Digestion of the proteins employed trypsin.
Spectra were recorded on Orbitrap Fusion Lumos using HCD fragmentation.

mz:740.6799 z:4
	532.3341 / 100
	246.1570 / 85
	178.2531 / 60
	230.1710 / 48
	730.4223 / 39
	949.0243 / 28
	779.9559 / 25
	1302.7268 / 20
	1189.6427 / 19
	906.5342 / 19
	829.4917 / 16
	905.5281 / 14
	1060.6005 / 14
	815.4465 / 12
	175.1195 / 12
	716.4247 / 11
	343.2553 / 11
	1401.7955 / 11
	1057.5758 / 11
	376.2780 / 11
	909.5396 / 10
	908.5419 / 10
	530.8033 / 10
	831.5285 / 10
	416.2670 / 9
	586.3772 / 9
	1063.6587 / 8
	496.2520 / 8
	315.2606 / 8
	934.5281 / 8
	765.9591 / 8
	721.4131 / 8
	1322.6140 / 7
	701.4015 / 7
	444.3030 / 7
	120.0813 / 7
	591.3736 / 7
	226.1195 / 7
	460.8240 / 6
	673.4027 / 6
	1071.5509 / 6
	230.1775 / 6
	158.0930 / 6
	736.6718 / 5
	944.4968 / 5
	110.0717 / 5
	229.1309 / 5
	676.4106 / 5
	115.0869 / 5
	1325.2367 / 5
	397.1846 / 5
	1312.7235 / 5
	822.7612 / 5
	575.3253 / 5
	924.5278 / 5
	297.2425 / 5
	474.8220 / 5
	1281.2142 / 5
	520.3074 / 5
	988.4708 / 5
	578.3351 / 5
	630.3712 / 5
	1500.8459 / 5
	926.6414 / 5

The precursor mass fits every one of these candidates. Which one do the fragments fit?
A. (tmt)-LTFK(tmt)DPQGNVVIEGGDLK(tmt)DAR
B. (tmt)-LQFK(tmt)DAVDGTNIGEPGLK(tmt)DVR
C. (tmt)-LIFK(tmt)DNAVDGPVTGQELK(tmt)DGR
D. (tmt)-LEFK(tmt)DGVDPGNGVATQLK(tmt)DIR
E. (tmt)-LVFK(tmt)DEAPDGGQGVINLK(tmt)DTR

A, which is (tmt)-LTFK(tmt)DPQGNVVIEGGDLK(tmt)DAR.

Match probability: 99%
Peak labels:
m/z 175.1195: y1
m/z 246.1570: y2
m/z 831.5285: y5
m/z 416.2670: y5++
m/z 1060.6005: y8
m/z 530.8033: y8++
m/z 1189.6427: y9
m/z 1302.7268: y10
m/z 1401.7955: y11
m/z 701.4015: y11++
m/z 949.0243: y16++
m/z 343.2553: b1
m/z 444.3030: b2
m/z 591.3736: b3
m/z 474.8220: b4++
m/z 1063.6587: b5
m/z 532.3341: b5++
m/z 673.4027: b8++
m/z 730.4223: b9++
m/z 779.9559: b10++
m/z 829.4917: b11++
m/z 905.5281: b19+++
m/z 158.0930: y1-NH3
m/z 229.1309: y2-NH3
m/z 721.4131: b9-H2O++
m/z 315.2606: a1
m/z 226.1195: PQ internal
m/z 397.1846: PQGN internal
m/z 496.2520: PQGNV internal
m/z 586.3772: DLK(tmt) internal
m/z 120.0813: imm. F
m/z 230.1710: tag ion